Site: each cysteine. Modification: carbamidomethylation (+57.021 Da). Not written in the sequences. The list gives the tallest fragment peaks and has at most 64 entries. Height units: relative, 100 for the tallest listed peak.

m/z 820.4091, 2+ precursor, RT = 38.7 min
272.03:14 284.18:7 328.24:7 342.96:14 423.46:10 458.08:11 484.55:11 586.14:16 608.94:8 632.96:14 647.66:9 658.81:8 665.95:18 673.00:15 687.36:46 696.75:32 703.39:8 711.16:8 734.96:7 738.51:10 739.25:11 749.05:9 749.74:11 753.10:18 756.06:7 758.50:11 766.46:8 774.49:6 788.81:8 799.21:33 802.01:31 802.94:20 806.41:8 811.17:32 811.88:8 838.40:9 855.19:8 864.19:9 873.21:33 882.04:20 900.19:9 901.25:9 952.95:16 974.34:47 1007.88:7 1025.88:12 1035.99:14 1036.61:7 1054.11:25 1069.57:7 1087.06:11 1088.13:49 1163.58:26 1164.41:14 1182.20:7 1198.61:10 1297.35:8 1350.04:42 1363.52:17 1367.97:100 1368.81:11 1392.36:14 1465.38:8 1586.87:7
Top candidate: YLFELTDATQDAPR, 99%
Formula: C73H110N18O25 | Explained intensity: 35% | Cleavages seen: 11 of 13 | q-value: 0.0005 | Source protein: Zn/Cd-binding protein ZinT (C8U37_102151, A0A2T5IQG2) | Position in protein: 306-319 | Measured neutral mass: 1638.804 Da | Residues the ladder does not order: Y1-L2, E4-L5
Peak labels: 272.03 is y2 | 342.96 is y3 | 458.08 is y4 | 586.14 is y5 | 687.36 is y6 | 873.21 is y8 | 974.34 is y9 | 608.94 is y11^2+ | 1363.52 is y12 | 665.95 is b5 | 882.04 is b7 | 1054.11 is b9 | 1182.20 is b10 | 1297.35 is b11 | 1465.38 is b13 | 855.19 is y8-18 | 1069.57 is y10-18 | 749.05 is b6-18 | 864.19 is b7-18 | 739.25 is a6 | 811.17 is precursor-18^2+

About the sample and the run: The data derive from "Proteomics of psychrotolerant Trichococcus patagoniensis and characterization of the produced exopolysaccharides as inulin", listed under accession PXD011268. Organism of origin: Trichococcus patagoniensis. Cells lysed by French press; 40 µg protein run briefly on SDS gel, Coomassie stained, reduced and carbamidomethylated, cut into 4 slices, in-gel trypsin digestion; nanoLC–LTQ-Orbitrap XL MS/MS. Conditions of this sample: strain: DSM 18806T; material: cells; treatment: growth at 0 °C; extract: French press lysate, in-gel tryptic digest; fraction: gel slice c. Protease: trypsin. The spectra were recorded with CID fragmentation. Expect fragment mass errors of up to 0.5 m/z.